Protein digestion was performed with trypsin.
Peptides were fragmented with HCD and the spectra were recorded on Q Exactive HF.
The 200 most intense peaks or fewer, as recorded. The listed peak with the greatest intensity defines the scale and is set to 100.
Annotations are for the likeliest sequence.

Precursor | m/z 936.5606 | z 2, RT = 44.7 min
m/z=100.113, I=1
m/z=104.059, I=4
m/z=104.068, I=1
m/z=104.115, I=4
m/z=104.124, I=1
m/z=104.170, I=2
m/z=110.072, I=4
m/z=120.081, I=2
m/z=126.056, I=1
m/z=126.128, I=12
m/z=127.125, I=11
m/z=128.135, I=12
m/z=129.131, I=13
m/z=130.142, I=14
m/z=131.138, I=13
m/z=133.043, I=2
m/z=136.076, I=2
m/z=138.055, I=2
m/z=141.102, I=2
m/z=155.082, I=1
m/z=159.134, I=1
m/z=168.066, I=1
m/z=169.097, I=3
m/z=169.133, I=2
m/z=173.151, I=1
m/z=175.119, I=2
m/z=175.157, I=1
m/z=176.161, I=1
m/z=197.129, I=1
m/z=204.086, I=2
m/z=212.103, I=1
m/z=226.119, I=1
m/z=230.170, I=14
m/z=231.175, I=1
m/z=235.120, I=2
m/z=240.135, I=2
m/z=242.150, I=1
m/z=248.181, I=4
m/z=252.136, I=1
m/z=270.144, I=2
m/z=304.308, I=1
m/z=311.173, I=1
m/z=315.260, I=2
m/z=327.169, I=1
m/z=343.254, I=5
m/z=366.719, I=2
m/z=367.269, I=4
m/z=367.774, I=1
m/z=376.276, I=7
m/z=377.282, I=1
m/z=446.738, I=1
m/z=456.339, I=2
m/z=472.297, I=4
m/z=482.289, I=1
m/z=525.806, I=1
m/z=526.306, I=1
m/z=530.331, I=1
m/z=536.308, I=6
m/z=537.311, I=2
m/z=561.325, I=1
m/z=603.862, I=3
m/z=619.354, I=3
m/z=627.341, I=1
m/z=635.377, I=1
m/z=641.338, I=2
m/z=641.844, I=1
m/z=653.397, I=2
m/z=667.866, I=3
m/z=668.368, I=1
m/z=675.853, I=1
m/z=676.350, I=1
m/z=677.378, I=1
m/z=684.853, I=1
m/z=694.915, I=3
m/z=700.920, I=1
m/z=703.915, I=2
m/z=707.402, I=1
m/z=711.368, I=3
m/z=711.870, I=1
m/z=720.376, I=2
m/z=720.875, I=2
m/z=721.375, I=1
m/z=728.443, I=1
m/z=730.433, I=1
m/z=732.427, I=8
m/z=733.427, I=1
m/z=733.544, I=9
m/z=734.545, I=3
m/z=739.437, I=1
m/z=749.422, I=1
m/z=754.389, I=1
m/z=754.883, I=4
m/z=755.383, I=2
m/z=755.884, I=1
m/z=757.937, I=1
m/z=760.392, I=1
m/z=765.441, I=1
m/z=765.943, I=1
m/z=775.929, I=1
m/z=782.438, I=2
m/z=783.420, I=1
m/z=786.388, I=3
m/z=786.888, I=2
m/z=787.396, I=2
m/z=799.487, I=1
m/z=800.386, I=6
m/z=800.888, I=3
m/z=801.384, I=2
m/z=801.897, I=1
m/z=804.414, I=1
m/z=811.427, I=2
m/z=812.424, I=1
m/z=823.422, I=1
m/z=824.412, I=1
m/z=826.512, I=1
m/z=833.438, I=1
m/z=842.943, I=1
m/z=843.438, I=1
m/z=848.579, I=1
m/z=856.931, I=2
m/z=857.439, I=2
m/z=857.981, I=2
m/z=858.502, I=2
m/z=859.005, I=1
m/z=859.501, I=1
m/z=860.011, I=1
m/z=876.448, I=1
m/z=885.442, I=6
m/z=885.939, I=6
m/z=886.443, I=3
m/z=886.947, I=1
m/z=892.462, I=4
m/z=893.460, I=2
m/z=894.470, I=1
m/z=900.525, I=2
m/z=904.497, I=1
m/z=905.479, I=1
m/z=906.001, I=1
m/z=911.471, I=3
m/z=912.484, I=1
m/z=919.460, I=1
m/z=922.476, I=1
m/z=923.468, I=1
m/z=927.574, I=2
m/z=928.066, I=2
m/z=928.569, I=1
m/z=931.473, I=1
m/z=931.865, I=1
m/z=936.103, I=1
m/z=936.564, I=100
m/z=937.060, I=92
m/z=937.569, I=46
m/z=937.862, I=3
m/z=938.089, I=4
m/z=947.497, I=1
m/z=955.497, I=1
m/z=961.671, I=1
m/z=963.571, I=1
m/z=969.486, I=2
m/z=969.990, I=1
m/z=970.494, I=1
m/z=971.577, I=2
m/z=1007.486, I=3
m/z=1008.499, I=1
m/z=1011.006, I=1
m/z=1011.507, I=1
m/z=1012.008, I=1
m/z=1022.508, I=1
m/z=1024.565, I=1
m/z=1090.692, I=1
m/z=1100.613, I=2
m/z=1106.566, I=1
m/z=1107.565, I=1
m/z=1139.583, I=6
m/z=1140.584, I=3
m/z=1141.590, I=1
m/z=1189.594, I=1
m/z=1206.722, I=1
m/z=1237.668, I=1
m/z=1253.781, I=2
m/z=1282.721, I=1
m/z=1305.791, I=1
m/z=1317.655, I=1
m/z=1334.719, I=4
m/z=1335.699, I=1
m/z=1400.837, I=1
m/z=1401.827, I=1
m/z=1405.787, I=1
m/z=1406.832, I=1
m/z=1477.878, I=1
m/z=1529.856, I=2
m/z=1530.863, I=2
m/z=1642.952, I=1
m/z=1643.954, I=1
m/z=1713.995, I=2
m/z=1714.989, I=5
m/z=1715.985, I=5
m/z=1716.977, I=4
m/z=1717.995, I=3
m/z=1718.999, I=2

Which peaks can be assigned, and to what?
F immonium 120.081
reporter ion 126.128
reporter ion 127.125
reporter ion 128.135
reporter ion 129.131
reporter ion 130.142
reporter ion 131.138
Y immonium 136.076
tag ion 230.170
tag ion M+1 231.175
a1 315.260
b1 343.254
y1 376.276
y1 M+1 377.282
b2 472.297
b3 619.354
y7^2 700.920
y2 733.544
y2 M+1 734.545
y8^2 765.441
y8^2 M+1 765.943
b4 782.438
b5 911.471
precursor^2 936.564
precursor^2 M+1 937.060
precursor^2 M+2 937.569
b6 1024.565
y5 1090.692
b7 1139.583
b7 M+1 1140.584
b7 M+2 1141.590
y7 1400.837
y8 1529.856
y8 M+1 1530.863

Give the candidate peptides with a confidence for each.
[TMT6plex]-IEFYELDK[TMT6plex]K[TMT6plex]
Confidence in the match: confident

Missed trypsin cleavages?
Yes; the enzyme missed 1, after K8.

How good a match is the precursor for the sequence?
Compared with the calculated m/z (936.5579), the error amounts to +2.9 ppm.

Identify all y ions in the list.
y1, y2, y5, y7 and y8.

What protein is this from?
Phosphomannomutase (Pmm2, B5DF46), residues 138 to 146.